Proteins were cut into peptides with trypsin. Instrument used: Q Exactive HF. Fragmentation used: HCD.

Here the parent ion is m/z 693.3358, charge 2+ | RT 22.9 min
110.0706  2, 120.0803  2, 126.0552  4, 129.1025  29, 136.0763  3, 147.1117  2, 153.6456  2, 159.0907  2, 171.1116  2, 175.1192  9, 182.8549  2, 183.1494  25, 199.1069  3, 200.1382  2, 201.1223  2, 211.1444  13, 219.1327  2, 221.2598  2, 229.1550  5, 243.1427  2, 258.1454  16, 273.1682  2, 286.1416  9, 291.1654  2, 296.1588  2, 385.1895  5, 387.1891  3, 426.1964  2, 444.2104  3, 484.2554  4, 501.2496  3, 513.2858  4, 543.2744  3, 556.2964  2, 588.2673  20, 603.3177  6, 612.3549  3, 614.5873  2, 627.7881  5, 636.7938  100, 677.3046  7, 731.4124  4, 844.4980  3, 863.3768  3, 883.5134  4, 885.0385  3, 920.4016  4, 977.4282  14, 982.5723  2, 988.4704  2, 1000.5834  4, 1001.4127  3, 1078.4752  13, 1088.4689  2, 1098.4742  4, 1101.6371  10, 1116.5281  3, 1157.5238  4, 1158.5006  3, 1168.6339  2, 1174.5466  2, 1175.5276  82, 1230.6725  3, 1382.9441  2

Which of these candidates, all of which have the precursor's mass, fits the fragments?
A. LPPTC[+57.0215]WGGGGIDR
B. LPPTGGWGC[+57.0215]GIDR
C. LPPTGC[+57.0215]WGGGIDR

Answer: B, LPPTGGWGC[+57.0215]GIDR. b and y ion matches: 7 for A, 10 for B and 8 for C.

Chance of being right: 0.99
Explained peaks: imm. W (159.09), internal GI (171.11), y1 (175.12), a2 (183.15), internal PT (199.11), b2 (211.14), internal GID (286.14), internal PPT (296.16), y11^2+ (588.27), y12-18^2+ (627.79), y12^2+ (636.79), y6 (677.30), y7 (863.38), y8 (920.40), y9 (977.43), y10 (1078.48), y11-18 (1157.52), y11-17 (1158.50), y11 (1175.53)